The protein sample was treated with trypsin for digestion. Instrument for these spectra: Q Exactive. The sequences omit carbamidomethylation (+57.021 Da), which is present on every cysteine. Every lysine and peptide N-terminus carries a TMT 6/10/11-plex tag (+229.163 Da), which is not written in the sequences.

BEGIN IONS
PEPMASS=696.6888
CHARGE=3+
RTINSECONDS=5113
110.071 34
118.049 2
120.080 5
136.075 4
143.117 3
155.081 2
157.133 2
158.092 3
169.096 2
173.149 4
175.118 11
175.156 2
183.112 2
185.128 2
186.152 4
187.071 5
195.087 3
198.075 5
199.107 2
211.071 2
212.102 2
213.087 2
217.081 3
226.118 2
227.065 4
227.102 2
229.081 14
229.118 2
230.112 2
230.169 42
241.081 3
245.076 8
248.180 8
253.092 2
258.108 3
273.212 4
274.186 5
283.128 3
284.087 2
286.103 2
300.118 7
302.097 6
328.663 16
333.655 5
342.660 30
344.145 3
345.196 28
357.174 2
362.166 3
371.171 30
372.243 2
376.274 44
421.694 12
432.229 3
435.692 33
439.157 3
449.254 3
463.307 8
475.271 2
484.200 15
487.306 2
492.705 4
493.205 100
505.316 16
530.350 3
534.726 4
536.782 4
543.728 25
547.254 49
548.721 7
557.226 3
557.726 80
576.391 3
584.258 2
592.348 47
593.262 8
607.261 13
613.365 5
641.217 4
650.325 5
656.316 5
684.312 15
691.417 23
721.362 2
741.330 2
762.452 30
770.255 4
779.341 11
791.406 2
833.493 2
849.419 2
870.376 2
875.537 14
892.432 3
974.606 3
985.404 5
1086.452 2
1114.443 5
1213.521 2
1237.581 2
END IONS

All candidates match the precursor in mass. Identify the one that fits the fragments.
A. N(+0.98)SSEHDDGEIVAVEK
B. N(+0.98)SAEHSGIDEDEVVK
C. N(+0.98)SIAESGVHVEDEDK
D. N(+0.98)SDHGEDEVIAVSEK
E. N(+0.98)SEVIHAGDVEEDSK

Option D: N(+0.98)SDHGEDEVIAVSEK. Matched b and y ion counts: 4 for A, 3 for B, 3 for C, 22 for D and 4 for E.

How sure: 99%
Ion assignments: 110.071 imm(H) | 157.133 internal-IA-CO | 185.128 internal-IA | 187.071 internal-GE | 195.087 internal-HG | 217.081 internal-SE | 227.065 internal-ED-H2O | 229.118 internal-EV | 230.169 intact tag | 245.076 internal-ED | 253.092 internal-DH | 284.087 internal-GED-H2O | 302.097 internal-GED | 333.655 b4-H2O++ | 342.660 b4++ | 344.145 internal-DEV | 345.196 b1 | 362.166 b5-H2O++ | 371.171 b5++ | 376.274 y1 | 432.229 b2 | 435.692 b6++ | 439.157 internal-DHGE | 484.200 b7-H2O++ | 487.306 y2-H2O | 493.205 b7++ | 505.316 y2 | 547.254 b3 | 548.721 b8-H2O++ | 557.726 b8++ | 592.348 y3 | 607.261 b9++ | 656.316 a4 | 684.312 b4 | 691.417 y4 | 741.330 b5 | 762.452 y5 | 870.376 b6 | 875.537 y6 | 974.606 y7 | 985.404 b7 | 1086.452 a8 | 1114.443 b8 | 1213.521 b9